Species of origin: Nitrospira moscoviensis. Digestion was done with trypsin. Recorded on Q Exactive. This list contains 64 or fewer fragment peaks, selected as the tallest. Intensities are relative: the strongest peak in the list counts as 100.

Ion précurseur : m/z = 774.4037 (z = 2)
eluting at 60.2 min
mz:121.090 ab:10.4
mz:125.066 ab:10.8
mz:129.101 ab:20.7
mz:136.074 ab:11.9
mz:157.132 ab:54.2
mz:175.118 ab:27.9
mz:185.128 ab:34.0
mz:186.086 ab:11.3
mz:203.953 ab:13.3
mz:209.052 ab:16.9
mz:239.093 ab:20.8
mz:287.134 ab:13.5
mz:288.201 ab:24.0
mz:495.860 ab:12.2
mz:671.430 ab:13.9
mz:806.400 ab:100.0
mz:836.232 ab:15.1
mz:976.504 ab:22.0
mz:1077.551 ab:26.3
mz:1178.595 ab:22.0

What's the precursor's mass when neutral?
Neutral mass = 2 × (m/z − 1.00728) = 1546.793 Da.

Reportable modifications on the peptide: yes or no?
No, none to report.

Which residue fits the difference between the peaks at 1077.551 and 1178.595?
gap=101.044; residue=threonine (T); residue mass=101.048

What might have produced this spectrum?
1) AIANTTGIPYEELR (high, 99%)

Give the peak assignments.
Imm-Y at 136.074, a2 at 157.132, y1 at 175.118, b2 at 185.128, internal AN at 186.086, internal ANT at 287.134, y2 at 288.201, y6 at 806.400, y8 at 976.504, y9 at 1077.551, y10 at 1178.595

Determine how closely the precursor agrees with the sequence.
The mass error is -4.1 ppm, as the calculated m/z is 774.4068.

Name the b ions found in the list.
b2.